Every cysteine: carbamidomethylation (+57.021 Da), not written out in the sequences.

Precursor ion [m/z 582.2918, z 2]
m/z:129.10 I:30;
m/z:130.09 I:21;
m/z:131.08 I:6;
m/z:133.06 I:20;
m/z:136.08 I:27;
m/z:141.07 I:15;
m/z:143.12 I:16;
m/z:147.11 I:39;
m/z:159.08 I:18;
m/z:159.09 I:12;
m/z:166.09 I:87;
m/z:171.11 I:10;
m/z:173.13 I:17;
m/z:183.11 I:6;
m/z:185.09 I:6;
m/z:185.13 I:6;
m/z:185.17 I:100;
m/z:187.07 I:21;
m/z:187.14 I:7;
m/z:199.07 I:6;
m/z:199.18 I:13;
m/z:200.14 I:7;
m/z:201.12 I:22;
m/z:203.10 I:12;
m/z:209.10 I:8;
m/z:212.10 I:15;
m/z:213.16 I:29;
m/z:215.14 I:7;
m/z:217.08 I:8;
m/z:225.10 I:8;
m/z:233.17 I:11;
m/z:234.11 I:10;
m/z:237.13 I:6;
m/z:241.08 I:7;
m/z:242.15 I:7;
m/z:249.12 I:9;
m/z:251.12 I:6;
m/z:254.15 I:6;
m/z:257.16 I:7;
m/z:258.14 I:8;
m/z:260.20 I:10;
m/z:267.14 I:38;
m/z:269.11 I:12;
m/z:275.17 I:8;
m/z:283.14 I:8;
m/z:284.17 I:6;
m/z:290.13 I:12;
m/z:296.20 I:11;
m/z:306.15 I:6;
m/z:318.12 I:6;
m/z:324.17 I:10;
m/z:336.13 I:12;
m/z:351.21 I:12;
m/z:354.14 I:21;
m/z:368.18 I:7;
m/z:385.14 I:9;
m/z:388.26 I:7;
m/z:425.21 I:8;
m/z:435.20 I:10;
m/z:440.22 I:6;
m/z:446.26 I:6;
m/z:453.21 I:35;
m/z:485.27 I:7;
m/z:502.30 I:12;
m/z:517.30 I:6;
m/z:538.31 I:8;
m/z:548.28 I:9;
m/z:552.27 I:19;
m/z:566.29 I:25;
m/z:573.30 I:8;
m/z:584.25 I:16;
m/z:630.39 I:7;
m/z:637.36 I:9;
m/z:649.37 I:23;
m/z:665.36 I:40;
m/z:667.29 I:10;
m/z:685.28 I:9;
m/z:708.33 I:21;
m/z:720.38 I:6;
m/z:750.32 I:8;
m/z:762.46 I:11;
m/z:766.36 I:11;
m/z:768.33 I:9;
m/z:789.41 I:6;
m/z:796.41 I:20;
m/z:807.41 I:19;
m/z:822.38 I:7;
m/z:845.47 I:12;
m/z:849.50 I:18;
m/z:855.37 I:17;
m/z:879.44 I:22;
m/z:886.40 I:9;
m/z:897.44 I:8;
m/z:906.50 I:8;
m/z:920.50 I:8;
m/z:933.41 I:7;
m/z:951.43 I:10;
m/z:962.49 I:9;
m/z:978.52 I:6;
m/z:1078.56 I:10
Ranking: {"IVESHVMTTF": "99%"}
PTMs: none | Chemical formula: C52H82N12O16S | Explained intensity: 36% | Bond coverage: 7 of 9 | Precursor neutral mass: 1162.569 Da
Peak identities: 185.17 (a2), 166.09 (y1), 665.36 (b6), 267.14 (y2), 453.21 (internal-VESH), 213.16 (b2), 566.29 (b5), 879.44 (b8-18), 354.14 (internal-ESH), 796.41 (b7), 336.13 (internal-ESH-18), 324.17 (internal-SHV), 951.43 (y8), 249.12 (y2-18), 548.28 (b5-18), 897.44 (b8), 822.38 (y7), 368.18 (y3), 933.41 (y8-18), 440.22 (b8-18^2)

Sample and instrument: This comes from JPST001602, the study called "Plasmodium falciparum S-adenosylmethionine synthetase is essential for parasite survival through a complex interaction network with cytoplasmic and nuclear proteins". Digestion enzyme: trypsin. How were the ions fragmented? By HCD.